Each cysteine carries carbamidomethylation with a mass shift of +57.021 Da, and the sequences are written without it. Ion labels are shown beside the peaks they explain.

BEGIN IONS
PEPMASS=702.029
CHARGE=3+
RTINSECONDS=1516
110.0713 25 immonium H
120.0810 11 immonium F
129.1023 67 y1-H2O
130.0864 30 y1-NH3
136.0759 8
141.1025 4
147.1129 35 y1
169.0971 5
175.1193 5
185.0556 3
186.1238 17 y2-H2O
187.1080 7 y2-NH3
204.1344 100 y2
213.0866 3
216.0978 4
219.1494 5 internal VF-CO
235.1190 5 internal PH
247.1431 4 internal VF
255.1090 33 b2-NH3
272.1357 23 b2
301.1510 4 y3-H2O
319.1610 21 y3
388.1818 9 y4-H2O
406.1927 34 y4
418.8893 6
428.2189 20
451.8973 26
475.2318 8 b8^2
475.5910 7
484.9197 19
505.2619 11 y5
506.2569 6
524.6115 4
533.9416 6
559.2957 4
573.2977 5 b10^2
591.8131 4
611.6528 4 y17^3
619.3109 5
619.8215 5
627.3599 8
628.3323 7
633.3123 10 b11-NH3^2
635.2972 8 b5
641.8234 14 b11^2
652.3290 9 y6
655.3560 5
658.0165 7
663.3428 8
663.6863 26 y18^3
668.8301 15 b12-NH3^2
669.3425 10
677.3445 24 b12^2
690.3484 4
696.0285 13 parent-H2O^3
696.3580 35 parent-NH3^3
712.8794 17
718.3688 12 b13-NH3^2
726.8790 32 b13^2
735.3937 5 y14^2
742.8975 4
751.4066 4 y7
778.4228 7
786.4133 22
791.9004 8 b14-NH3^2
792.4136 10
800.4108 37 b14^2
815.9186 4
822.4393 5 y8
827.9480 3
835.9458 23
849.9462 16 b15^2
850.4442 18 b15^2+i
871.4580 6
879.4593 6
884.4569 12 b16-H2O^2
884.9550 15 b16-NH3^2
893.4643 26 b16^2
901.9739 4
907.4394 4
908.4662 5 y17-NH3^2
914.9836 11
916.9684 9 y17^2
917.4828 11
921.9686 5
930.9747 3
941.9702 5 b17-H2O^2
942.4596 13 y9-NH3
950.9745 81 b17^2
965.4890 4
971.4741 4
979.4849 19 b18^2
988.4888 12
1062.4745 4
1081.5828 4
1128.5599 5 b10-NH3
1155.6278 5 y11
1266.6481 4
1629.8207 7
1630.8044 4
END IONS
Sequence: DRPHEGTRPVHAVFVSDGK (prob. 0.99)
Formula: C91H142N30O28 | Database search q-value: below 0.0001 | Protein: Coronin (CORO1A, G1TF67) | Location: 199-217 | Organism: Oryctolagus cuniculus

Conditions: In terms of species, the sample is from Oryctolagus cuniculus. The sample: material: brain-derived extracellular vesicles. The protease used was trypsin. For these measurements the instrument was Orbitrap Exploris 240.